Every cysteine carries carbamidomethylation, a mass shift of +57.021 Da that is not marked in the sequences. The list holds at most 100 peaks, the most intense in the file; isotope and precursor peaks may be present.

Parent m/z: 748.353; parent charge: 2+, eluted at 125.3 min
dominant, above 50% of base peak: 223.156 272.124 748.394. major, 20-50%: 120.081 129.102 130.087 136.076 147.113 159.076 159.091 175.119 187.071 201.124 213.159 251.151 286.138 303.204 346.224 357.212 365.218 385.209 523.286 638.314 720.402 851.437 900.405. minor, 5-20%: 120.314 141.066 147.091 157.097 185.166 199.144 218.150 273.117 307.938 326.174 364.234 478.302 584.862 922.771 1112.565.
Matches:
* GEGNTWMNQLFAK (99%)
Mods: none; Formula: C66H98N18O20S; Calculated monoisotopic mass: 1494.6925 Da; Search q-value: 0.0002; Organism: Proteus mirabilis; Measured neutral mass: 1494.691 Da
Ions assigned: 120.081 immonium F, 129.102 y1-H2O+, 130.087 y1-NH3+, 147.113 y1+, 159.076 a2+, 159.091 immonium W, 187.071 b2+, 201.124 y2-NH3+, 218.150 y2+, 273.117 int(GNT), 365.218 y3+, 478.302 y4+, 720.402 y6+, 851.437 y7+

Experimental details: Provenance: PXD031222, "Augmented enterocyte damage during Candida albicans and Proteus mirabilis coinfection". The study's record names Candida albicans and Proteus mirabilis HI4320. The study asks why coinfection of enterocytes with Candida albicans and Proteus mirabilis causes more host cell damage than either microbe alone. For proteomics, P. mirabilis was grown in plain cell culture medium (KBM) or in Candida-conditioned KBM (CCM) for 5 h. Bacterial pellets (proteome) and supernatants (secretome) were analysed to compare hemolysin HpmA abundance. Proteolytic enzyme: trypsin. Measurements were performed with Q Exactive HF as the instrument.